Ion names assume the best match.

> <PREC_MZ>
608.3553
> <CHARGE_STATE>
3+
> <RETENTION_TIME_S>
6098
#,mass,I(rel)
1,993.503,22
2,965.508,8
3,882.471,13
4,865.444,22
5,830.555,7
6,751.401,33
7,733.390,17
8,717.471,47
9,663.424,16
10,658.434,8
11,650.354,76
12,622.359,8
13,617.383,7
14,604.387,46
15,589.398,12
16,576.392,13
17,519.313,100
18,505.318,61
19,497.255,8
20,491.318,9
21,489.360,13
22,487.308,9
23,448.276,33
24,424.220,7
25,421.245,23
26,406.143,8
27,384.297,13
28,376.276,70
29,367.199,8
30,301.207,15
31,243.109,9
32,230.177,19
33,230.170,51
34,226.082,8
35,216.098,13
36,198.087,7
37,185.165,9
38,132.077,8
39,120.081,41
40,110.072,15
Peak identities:
ion	m/z
b3	519.31
b4	650.35
y1	376.28
y2	505.32
tag ion	230.17
y4	717.47
y3	604.39
Imm-F	120.08
b5	751.40
b2	448.28
b7	993.50
b6	865.44
b5-H2O	733.39
b1	301.21
int. TN	216.10
int. NQ	243.11
a3	491.32
y2-H2O	487.31
a4	622.36
a7	965.51
y5	830.56
int. TN-H2O	198.09
Best hit: [+229.1629]-AFAMTNQILVEK[+229.1629]
How sure: 99%
Mass error: +0.7 ppm | Protein: Carbamoyl-phosphate synthase [ammonia], mitochondrial (CPS1, P31327) | Position in protein: 613-624 | Order not shown by the fragments: none

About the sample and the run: Species of origin: Homo sapiens. Recorded for this sample: run type: fraction series; material: cells; fraction: 6. The digest was prepared with trypsin. Data were collected with HCD fragmentation on Q Exactive HF.